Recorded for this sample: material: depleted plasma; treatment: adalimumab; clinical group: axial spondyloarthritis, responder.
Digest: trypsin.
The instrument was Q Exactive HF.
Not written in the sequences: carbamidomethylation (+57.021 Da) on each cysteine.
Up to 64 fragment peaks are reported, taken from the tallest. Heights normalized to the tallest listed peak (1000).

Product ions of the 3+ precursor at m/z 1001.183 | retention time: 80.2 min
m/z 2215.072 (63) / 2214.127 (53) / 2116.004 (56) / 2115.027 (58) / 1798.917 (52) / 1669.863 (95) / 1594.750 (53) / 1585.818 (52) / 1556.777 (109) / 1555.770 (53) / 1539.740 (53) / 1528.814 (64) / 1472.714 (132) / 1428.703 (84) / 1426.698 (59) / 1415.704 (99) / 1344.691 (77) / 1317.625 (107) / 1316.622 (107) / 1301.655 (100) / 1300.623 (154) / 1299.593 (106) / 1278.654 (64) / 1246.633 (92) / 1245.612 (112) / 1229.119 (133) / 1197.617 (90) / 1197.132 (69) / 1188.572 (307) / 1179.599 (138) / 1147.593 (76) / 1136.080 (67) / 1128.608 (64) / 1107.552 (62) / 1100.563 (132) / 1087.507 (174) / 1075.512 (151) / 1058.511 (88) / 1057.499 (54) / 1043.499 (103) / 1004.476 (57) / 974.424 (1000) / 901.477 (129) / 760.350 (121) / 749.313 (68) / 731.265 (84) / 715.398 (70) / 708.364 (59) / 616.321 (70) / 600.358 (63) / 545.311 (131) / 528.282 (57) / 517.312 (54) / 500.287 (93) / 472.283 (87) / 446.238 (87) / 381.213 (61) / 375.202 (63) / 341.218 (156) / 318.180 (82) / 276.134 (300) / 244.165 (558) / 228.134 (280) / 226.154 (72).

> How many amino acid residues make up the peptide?
Number of residues: 27.

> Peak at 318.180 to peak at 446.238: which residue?
Measured gap 128.058 versus residue mass 128.059: a match to glutamine (Q).

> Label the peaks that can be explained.
| m/z | ion |
|---|---|
| 244.165 | y2 |
| 341.218 | internal VLQ |
| 1179.599 | y21²⁺ |
| 1229.119 | y22²⁺ |
| 545.311 | b5 |
| 901.477 | y7 |
| 1556.777 | y13 |
| 1669.863 | y14 |
| 446.238 | b4 |
| 1428.703 | y12 |
| 318.180 | b3 |
| 1147.593 | y21-CH4SO²⁺ |
| 226.154 | y2-H2O |
| 616.321 | y5 |
| 715.398 | y6 |
| 1197.132 | y22-CH4SO²⁺ |
| 1136.080 | y20²⁺ |
| 1278.654 | y23²⁺ |
| 1128.608 | y9 |
| 375.202 | internal FQV |
| 1107.552 | y19²⁺ |
| 528.282 | b5-NH3 |
| 517.312 | a5 |
| 2214.127 | y19 |
| 1539.740 | y13-NH3 |

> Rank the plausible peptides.
GLFQVVSGGM[Oxidation]VLQLQQGDQVWVEKDPK - confident, 99%

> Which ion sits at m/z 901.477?
The signal at m/z 901.477 is annotated y7: the last 7 residues (WVEKDPK), charge 1+.

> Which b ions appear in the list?
b3, b4 and b5.

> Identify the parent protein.
Complement C1q subcomponent subunit A (C1QA, P02745), residues 196 to 222.